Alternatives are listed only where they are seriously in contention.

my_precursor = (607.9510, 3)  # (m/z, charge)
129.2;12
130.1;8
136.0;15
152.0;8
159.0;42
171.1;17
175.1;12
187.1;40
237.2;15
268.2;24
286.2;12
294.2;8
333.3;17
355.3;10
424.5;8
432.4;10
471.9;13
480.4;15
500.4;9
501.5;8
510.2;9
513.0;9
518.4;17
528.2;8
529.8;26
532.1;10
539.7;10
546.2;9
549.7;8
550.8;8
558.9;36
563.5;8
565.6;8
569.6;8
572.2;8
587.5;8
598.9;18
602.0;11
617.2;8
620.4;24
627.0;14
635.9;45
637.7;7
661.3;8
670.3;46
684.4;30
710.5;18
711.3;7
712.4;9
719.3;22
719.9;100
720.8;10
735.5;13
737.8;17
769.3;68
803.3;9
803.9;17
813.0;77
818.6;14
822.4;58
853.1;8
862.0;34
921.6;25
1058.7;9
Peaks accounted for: a2 = 159.0 | y1 = 175.1 | b2 = 187.1 | b3-18 = 268.2 | b3 = 286.2 | y3 = 333.3 | y12^3 = 424.5 | y4 = 432.4 | y10^2 = 529.8 | y15^3 = 546.2 | y11^2 = 587.5 | y6 = 620.4 | y12-18^2 = 627.0 | y12^2 = 635.9 | y13-98^2 = 670.3 | y13^2 = 719.3 | y7 = 735.5 | y14^2 or y15-98^2 = 769.3 | y16-98^2 = 813.0 | y15^2 = 818.6 | y8 = 822.4 | y16^2 = 862.0 | y9 = 921.6
Top candidate: VSVVS[Phospho]PDHVSDSTVSAR
Match probability: 0.99
Modified residues: phosphorylation on S5
Elemental formula: C72H121N22O31P
Calculated mass: 1820.8306 Da
Mass error: +0.3 ppm
Protein match: CRACD-like protein (CRACDL, Q6NV74)
Residues: 181-197
Protein's organism: Homo sapiens
Observed mass: 1820.831 Da
Stretches of unproven order: S12-T13, S15-A16

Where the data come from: The sample was sourced from Homo sapiens. The instrument used was Orbitrap Fusion Lumos. MS2 resolution: low (0.5 m/z tolerance).